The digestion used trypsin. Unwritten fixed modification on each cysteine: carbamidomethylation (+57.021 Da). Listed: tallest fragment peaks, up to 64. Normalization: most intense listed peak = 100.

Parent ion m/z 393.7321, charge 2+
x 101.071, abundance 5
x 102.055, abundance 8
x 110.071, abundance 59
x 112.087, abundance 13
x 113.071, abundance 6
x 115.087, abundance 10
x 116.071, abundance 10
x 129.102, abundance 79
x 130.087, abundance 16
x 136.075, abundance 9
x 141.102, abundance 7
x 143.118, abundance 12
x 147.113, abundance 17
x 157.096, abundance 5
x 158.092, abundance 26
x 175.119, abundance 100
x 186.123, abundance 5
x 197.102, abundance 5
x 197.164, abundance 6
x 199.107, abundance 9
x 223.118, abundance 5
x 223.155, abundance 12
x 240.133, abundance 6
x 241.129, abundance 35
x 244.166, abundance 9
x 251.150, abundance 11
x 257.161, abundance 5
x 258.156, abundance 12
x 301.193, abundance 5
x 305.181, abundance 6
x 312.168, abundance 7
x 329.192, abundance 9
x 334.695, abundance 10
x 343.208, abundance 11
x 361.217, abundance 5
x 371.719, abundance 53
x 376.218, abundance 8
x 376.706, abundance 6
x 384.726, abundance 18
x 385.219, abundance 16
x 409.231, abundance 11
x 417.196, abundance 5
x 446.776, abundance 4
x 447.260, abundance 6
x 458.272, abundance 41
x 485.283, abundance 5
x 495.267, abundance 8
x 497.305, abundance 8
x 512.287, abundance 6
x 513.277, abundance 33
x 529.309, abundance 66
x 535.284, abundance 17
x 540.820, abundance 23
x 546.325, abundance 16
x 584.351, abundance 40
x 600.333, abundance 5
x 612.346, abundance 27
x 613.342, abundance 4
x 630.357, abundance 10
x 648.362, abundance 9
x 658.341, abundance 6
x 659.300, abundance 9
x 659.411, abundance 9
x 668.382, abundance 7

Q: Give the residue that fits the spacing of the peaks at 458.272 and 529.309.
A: Observed difference: 71.037. Matching residue: alanine (A). Residue mass: 71.037.

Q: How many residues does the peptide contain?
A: 7 residues long.

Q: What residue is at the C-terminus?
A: R (arginine).

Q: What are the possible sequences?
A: TRAPSVR (99%)

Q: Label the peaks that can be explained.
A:
mz,ion
175.119,y1
361.217,y3
458.272,y4
529.309,y5
343.208,y6(2+)
258.156,b2
329.192,b3
513.277,b5
612.346,b6
158.092,y1-NH3
257.161,y2-NH3
512.287,y5-NH3
668.382,y6-NH3
334.695,y6-NH3(2+)
241.129,b2-NH3
312.168,b3-NH3
495.267,b5-H2O
485.283,a5
584.351,a6
384.726,p-H2O(2+)
385.219,p-NH3(2+)
112.087,imm R-NH3